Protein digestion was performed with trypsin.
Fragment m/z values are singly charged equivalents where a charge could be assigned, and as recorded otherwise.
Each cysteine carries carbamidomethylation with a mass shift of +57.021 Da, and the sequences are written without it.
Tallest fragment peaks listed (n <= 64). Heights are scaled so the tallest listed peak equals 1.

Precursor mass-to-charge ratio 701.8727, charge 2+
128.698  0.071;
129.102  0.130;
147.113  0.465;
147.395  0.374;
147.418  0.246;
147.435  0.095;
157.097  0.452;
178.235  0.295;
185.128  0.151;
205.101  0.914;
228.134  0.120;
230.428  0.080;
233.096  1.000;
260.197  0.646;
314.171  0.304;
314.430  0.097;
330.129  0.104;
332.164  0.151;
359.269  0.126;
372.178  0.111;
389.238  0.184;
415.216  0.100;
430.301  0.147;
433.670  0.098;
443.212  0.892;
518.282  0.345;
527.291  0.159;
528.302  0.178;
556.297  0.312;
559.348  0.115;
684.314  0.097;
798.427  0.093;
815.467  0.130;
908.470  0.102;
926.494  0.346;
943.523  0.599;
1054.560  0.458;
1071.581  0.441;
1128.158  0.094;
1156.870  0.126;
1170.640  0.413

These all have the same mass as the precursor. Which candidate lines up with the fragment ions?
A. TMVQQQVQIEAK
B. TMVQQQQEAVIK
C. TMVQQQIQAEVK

B fits best.

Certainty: secure, 99%
Peak labels: y1 (147.11) | y2 (260.20) | y3 (359.27) | y4 (430.30) | y5 (559.35) | y7 (815.47) | y8 (943.52) | y9 (1071.58) | y10 (1170.64) | b2 (233.10) | b3 (332.16) | y1-H2O (129.10) | y7-NH3 (798.43) | y8-NH3 (926.49) | y9-NH3 (1054.56) | y9-H2O++ (527.29) | a2 (205.10) | internal VQ (228.13)